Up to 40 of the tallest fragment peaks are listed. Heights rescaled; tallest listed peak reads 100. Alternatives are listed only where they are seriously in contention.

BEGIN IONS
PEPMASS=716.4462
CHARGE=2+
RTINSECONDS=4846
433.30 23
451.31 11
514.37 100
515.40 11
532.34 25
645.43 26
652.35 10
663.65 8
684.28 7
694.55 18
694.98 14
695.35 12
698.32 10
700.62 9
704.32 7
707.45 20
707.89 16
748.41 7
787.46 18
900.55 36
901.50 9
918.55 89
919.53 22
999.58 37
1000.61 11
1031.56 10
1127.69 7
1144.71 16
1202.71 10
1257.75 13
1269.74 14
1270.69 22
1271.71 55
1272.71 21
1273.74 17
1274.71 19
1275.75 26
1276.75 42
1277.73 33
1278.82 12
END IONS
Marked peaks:
mz,ion
514.37,y4
787.46,y7 +ASD
900.55,y8 +I
999.58,y9 +V
433.30,b1 +(+304.21)-Q
532.34,b2 +V
645.43,b3 +I
918.55,b6 +ASD
1031.56,b7 +L
1144.71,b8 +I
1257.75,b9 +I
1127.69,b8-NH3
707.45,prec-H2O 2+
919.53,b6 iso1
1000.61,y9 iso1
ID: (+304.21)-QVIASDLIIR [99%]
Mods: a TMTpro tag on the N-terminus
Monoisotopic mass: 1430.8782 Da
Precursor error: -0.2 ppm
Explained intensity: 52%
Bond coverage: 7 of 9
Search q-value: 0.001
Measured neutral mass: 1430.878 Da

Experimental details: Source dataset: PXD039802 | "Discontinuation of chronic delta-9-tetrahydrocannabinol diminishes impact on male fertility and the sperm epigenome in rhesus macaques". In terms of species, the sample is from Macaca mulatta. Sample details: run type: fraction series; material: seminal fluid; mixed conditions: pre-THC, moderate THC, heavy THC and post-discontinuation samples plus pooled reference. The sample was digested using trypsin. Note that the instrument was Orbitrap Fusion. Fragments were measured at unit resolution, so match them within 0.5 m/z.